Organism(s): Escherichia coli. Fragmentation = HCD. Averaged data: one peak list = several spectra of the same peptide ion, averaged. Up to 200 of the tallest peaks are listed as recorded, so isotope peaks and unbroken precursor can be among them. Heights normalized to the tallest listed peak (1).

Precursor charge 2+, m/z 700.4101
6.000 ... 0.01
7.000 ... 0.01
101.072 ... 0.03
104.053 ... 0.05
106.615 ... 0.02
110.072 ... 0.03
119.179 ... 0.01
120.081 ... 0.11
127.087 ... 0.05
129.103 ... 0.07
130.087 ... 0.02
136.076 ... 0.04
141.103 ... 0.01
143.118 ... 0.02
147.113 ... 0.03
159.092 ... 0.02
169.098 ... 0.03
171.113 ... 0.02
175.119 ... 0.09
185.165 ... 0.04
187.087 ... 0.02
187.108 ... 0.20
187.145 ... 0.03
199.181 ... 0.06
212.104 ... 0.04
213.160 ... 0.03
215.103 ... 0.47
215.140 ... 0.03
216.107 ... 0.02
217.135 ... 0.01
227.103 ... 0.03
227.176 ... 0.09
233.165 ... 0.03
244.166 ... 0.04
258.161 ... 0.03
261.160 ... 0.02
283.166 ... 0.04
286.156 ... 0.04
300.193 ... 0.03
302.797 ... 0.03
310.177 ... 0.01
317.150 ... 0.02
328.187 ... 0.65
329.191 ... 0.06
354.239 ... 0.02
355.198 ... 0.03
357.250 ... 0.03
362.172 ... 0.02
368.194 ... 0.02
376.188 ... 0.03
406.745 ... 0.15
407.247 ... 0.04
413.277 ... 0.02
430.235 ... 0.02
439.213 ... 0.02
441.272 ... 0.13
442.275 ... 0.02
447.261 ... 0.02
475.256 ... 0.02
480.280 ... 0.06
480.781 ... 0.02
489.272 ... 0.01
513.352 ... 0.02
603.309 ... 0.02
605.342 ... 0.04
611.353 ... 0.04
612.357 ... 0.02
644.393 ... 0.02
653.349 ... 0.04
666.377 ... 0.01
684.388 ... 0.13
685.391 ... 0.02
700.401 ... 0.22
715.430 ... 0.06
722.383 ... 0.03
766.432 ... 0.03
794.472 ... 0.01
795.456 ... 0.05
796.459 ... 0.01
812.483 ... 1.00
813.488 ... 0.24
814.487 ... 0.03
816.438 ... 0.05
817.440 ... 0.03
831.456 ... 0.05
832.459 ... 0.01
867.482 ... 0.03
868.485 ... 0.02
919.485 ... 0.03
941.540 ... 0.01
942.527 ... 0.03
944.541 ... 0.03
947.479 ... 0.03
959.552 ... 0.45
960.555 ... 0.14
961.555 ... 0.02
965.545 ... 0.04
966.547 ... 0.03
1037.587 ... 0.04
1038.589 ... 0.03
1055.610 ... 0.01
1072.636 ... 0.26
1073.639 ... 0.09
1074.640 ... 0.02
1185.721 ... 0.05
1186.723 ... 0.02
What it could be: {"DVILFPAMRPLK": "99%"}
Chemical formula: C66H110N16O15S
Explained peaks: 104.053 M immonium, 120.081 F immonium, 129.103 y1-H2O, 130.087 y1-NH3, 141.103 PA-CO internal, 147.113 y1, 169.098 PA internal, 185.165 VI-CO internal, 187.108 a2, 199.181 IL-CO internal, 213.160 VI internal, 215.103 b2, 216.107 b2 13C, 227.176 IL internal, 233.165 LF-CO internal, 261.160 LF internal, 300.193 a3, 310.177 b3-H2O, 328.187 b3, 329.191 b3 13C, 357.250 y3, 406.745 y7++, 407.247 y7++ 13C, 413.277 a4, 441.272 b4, 442.275 b4 13C, 480.280 y8++, 480.781 y8++ 13C, 513.352 y4, 644.393 y5, 666.377 PAMRPL internal, 715.430 y6, 795.456 y7-NH3, 796.459 y7-NH3 13C, 812.483 y7, 813.488 y7 13C, 814.487 y7 13C2, 942.527 y8-NH3, 959.552 y8, 960.555 y8 13C, 961.555 y8 13C2, 1055.610 y9-NH3, 1072.636 y9, 1073.639 y9 13C, 1074.640 y9 13C2, 1185.721 y10, 1186.723 y10 13C